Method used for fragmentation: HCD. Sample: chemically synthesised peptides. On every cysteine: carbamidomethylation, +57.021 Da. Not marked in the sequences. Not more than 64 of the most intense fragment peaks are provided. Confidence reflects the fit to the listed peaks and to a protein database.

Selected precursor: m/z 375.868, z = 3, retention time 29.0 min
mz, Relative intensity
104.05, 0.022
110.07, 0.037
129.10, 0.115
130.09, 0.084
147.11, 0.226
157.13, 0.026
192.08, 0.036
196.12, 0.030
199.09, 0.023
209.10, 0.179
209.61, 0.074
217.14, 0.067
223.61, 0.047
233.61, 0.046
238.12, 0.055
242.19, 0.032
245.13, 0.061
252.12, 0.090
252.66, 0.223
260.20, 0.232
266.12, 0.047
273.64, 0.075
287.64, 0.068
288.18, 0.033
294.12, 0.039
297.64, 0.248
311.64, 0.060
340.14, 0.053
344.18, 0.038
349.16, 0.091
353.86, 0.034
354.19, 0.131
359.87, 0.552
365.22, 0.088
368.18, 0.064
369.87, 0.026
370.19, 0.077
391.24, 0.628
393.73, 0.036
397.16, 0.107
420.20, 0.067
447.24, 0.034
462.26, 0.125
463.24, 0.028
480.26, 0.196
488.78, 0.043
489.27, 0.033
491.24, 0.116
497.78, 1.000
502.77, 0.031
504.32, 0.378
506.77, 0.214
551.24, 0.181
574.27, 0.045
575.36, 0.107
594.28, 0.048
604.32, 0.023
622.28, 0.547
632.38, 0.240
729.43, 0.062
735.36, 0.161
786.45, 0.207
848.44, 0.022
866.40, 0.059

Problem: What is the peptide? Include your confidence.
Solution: MAHGPGALMLK (0.99)

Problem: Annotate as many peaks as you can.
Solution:
- 147.11: y1
- 260.20: y2
- 391.24: y3
- 196.12: y3^2
- 504.32: y4
- 252.66: y4^2
- 575.36: y5
- 288.18: y5^2
- 632.38: y6
- 729.43: y7
- 365.22: y7^2
- 786.45: y8
- 393.73: y8^2
- 462.26: y9^2
- 497.78: y10^2
- 340.14: b3
- 397.16: b4
- 199.09: b4^2
- 551.24: b6
- 622.28: b7
- 311.64: b7^2
- 735.36: b8
- 368.18: b8^2
- 866.40: b9
- 129.10: y1-H2O
- 130.09: y1-NH3
- 242.19: y2-H2O
- 594.28: a7
- 369.87: precursor-H2O^3
- 370.19: precursor-NH3^3
- 209.10: AH internal
- 217.14: LM-CO internal
- 245.13: LM internal
- 266.12: AHG internal
- 349.16: HGPG internal
- 104.05: M immonium
- 110.07: H immonium

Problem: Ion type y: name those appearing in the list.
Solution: y1, y2, y3, y4, y5, y6, y7, y8, y9 and y10.

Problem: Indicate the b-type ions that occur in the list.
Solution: b3, b4, b6, b7, b8 and b9.

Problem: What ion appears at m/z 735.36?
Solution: m/z 735.36 is assigned as b8, that is, the first 8 residues (MAHGPGAL), charge 1+.